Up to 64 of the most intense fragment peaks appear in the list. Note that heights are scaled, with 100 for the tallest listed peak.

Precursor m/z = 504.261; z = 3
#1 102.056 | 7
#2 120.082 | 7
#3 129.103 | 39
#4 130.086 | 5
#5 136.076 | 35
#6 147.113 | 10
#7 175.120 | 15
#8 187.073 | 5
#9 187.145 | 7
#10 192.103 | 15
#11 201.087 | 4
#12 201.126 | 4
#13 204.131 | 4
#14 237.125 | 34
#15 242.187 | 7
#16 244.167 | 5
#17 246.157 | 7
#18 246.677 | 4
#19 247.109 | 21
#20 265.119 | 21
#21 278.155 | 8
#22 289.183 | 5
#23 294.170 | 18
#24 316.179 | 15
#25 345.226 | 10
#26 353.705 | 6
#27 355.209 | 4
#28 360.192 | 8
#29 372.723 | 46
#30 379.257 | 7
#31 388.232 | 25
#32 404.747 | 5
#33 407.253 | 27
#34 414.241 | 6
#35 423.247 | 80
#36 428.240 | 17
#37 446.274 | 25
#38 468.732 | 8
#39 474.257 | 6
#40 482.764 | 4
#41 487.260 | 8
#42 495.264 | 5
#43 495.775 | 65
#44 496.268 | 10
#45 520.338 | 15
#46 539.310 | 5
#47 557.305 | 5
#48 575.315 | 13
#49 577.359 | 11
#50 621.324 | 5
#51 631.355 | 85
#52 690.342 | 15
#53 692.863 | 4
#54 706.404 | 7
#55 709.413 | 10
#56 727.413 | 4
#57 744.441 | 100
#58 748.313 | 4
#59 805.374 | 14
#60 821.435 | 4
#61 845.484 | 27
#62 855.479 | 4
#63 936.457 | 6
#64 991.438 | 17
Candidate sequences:
1. RHILGEDDETVAR (confidence 99%)
Modified residues: none; Matched intensity: 24%; Backbone bonds with an ion: 11 of 12; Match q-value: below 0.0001; Protein match: Triosephosphate isomerase (tpiA, Q72BF9); Position in protein: 101-113; Species: Nitratidesulfovibrio vulgaris; Observed mass: 1509.761 Da; Stretches of unproven order: R1-H2
Fragment matches:
E immonium 102.056
y1+ 175.120
b3++ 204.131
y2+ 246.157
b5++ 289.183
b2+ 294.170
y3+ 345.226
b6++ 353.705
a3+ 379.257
b3+ 407.253
y4+ 446.274
b8++ 468.732
b4+ 520.338
y5-H2O+ 557.305
y5+ 575.315
b5+ 577.359
y6+ 690.342
b6+ 706.404
y7+ 805.374
b7+ 821.435
b8+ 936.457
y9+ 991.438
Probably mixed in: YTLKDNVR, 2+, precursor 504.78. Ions: b2+ 265.119, y3+ 388.232, b5+ 621.324, y5+ 631.355, y6+ 744.441, y7+ 845.484

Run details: The study covers Nitratidesulfovibrio vulgaris str. Hildenborough and Methanococcus maripaludis S2. Cleavage enzyme: trypsin. Fragmentation was carried out by HCD, with Orbitrap Exploris 480 as the instrument.